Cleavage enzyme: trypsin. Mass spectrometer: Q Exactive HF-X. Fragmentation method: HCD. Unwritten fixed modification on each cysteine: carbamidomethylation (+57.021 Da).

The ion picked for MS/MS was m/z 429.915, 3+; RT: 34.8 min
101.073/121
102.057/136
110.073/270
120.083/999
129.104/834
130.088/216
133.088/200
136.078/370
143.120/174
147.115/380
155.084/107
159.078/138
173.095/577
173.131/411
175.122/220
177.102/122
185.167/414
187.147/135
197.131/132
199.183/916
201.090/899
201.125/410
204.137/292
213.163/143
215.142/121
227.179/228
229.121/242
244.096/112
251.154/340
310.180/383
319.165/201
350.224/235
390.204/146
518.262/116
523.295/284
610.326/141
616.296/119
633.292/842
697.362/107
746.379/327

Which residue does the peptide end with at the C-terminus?
It is lysine (K).

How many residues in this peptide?
A total of 12 residues.

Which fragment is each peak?
y(1) +K 147.115 | y(2) +Y 310.180 | y(5) +GGV 523.295 | y(6) +S 610.326 | y(7) +S 697.362 | b(2) +VL 213.163 | b(3) +H 350.224 | y(1)-18 129.104 | y(1)-17 130.088 | a(2) 185.167 | imm(Q) 101.073 | imm(H) 110.073 | imm(Y) 136.078

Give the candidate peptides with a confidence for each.
VLHIQSSGGVYK
Assignment confidence: secure